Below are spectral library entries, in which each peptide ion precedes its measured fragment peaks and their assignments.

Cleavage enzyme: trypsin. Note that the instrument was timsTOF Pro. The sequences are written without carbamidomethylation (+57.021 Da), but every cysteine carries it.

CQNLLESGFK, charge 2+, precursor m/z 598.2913
272.064 11
282.123 11
289.097 21 b2
294.178 10 y2
311.171 15
315.137 12
351.203 19 y3
386.115 14 b3-NH3
403.140 30 b3
403.173 16
438.232 88 y4
464.208 16
470.257 11 int NLLE
471.207 17
473.199 12
488.226 16
499.217 15
506.260 15
519.262 11
532.267 10
543.324 15
549.269 66 y5-H2O
567.274 66 y5
577.291 17
580.267 31
645.316 13
662.348 35 y6-H2O
680.359 100 y6
690.345 16
707.330 15
782.362 14
793.442 87 y7
803.432 23
884.391 19 b8-H2O
890.457 11 y8-NH3
907.489 90 y8
918.458 11
952.402 14
1017.512 43
1177.557 27
Probability correct: 0.99

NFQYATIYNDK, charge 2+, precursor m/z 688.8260
234.121 17 a2
262.115 10 b2
359.153 10 y3-NH3
372.160 6
376.181 14 y3
390.175 37 b3
391.200 6
429.174 10
449.181 8
462.196 8
508.219 9
521.218 21
539.244 93 y4
557.295 7
613.318 6
621.271 8
636.799 13
649.276 8
652.327 48 y5
668.289 7
672.289 6
680.351 6
712.347 8
753.376 58 y6
807.395 14
818.381 10
824.412 100 y7
827.719 7
838.445 17
870.431 6
969.460 17 y8-H2O
987.474 90 y8
1097.523 29
1098.507 22
1115.531 29
1315.550 13
1358.614 13
1376.644 22 p
1376.750 43
1378.575 11
Probability correct: 0.99

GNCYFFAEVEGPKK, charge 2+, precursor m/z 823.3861
296.104 4 int CY-CO
324.100 5 int CY
332.102 14 b3
341.218 4
359.131 8
373.117 7
404.153 9
429.279 15 y4
438.142 3 int NCY
450.142 3
467.172 4 a4
471.169 8 int CYF
478.139 3 b4-NH3
495.167 4 b4
505.154 3
540.312 6 y5-H2O
558.319 4 y5
597.211 10
614.236 6 a5
626.210 3
642.230 9 b5
657.392 11 y6
681.256 3
729.845 3
761.309 3
786.434 18 y7
795.382 4
800.863 3
803.384 6
814.869 8 p-NH3++
816.386 3
857.469 45 y8
858.502 4
1004.538 46 y9
1116.645 6
1151.606 39 y10
1314.670 17 y11
1474.699 27 y12
1610.719 9
1645.763 100 p
Probability correct: 0.99